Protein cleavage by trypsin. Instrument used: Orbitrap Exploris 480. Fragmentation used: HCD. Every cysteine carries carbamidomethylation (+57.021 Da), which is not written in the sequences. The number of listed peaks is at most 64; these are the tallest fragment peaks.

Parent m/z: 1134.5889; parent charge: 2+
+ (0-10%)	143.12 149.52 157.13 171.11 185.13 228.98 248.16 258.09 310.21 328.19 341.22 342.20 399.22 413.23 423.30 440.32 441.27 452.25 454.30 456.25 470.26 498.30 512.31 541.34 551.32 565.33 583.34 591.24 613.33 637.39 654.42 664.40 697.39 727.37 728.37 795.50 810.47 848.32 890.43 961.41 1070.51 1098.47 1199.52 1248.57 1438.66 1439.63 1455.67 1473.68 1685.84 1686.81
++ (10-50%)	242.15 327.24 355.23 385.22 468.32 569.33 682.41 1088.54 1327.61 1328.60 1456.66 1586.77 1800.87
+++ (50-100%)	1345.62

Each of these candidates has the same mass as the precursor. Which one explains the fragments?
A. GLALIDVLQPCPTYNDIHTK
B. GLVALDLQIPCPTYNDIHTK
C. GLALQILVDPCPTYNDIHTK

A, sequence GLALIDVLQPCPTYNDIHTK.

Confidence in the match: very strong, 99%
Marked peaks:
143.12	a2
157.13	int. LA-CO
171.11	b2
185.13	int. LA
242.15	b3
248.16	y2
258.09	int. PC
327.24	a4
328.19	int. IDV
341.22	int. VLQ
342.20	int. LID
355.23	b4
385.22	y3
440.32	a5
456.25	int. DVLQ
468.32	b5
498.30	y4
565.33	b6-H2O
583.34	b6
591.24	int. PTYND
613.33	y5
654.42	a7
664.40	b7-H2O
682.41	b7
727.37	y6
795.50	b8
890.43	y7
1088.54	y9
1248.57	y10
1327.61	y11-H2O
1328.60	y11-NH3
1345.62	y11
1455.67	y12-H2O
1456.66	y12-NH3
1473.68	y12
1586.77	y13
1685.84	y14
1800.87	y15